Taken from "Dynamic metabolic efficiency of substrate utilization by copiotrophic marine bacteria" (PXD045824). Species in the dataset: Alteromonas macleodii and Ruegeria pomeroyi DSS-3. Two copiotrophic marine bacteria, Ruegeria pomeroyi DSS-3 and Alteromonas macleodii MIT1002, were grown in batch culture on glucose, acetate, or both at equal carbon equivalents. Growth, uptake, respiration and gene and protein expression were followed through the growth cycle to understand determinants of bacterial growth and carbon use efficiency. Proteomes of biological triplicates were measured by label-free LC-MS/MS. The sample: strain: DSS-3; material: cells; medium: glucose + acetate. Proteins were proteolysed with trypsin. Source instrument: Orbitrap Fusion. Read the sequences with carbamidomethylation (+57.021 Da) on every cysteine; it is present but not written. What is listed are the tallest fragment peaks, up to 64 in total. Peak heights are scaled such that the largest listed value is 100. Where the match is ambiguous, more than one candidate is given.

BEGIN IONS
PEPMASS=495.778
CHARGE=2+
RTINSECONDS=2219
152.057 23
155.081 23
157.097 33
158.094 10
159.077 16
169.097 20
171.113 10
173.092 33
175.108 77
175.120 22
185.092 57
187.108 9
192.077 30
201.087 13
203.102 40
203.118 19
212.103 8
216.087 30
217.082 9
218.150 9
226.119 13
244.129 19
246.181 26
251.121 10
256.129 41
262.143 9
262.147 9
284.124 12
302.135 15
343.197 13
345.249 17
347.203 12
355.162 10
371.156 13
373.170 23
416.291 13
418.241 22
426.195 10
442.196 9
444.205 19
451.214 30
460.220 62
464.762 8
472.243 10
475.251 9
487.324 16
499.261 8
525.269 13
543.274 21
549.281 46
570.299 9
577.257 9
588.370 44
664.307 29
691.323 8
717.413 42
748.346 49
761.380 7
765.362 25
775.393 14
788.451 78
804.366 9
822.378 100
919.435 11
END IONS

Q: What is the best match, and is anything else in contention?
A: TTAETAAVVK (99%)

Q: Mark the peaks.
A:
- a2+, 175.108
- b2-H2O+, 185.092
- b2+, 203.102
- int. TAA, 244.129
- y2+, 246.181
- b3-H2O+, 256.129
- int. TAE-H2O, 284.124
- int. TAE, 302.135
- int. TAAV, 343.197
- y3+, 345.249
- int. AETA, 373.170
- y4+, 416.291
- y5+, 487.324
- y6+, 588.370
- y7+, 717.413
- y8+, 788.451
Likely co-fragmented peptide: APGTDMATAR, 2+, precursor 495.74. Ions: b2+ 169.097, y1+ 175.120, b3+ 226.119, y3+ 347.203, y4+ 418.241, b5+ 442.196, y5+ 549.281, y6+ 664.307, y8+ 822.378, y9+ 919.435